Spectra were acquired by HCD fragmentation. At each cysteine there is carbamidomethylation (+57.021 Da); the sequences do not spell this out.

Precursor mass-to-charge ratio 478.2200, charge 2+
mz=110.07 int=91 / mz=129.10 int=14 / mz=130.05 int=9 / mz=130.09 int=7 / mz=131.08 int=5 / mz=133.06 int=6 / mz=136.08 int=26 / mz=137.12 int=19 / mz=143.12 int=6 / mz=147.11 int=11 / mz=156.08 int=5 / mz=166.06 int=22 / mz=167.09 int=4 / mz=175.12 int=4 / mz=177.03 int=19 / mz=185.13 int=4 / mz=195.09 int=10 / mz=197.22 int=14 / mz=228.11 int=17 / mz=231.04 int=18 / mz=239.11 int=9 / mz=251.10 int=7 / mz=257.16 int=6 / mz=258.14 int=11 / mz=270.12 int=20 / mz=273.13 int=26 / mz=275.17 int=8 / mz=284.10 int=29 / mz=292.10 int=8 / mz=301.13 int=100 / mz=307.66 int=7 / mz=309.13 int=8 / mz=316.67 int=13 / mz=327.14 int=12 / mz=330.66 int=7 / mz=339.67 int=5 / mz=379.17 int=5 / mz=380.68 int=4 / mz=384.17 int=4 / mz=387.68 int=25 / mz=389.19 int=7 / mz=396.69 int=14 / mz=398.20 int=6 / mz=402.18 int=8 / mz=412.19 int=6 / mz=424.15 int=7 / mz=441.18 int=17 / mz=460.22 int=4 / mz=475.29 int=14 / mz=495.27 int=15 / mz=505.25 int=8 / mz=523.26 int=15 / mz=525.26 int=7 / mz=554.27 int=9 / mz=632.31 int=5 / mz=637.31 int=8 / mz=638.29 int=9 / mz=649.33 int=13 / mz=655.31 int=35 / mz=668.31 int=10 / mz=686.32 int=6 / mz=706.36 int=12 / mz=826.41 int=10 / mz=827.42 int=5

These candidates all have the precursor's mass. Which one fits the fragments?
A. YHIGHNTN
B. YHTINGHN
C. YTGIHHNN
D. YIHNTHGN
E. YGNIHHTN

The peptide is YHTINGHN (B).

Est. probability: 0.99
Peak identities:
* 110.07 = Imm-H
* 133.06 = y1
* 136.08 = Imm-Y
* 167.09 = int GH-CO
* 195.09 = int GH
* 239.11 = int HT
* 270.12 = y2
* 273.13 = a2
* 301.13 = b2
* 309.13 = y3-H2O
* 327.14 = y3
* 384.17 = b3-H2O
* 387.68 = y7-H2O++
* 396.69 = y7++
* 402.18 = b3
* 412.19 = b7++
* 424.15 = y4-NH3
* 441.18 = y4
* 554.27 = y5
* 637.31 = y6-H2O
* 638.29 = y6-NH3
* 655.31 = y6
* 668.31 = b6-H2O
* 686.32 = b6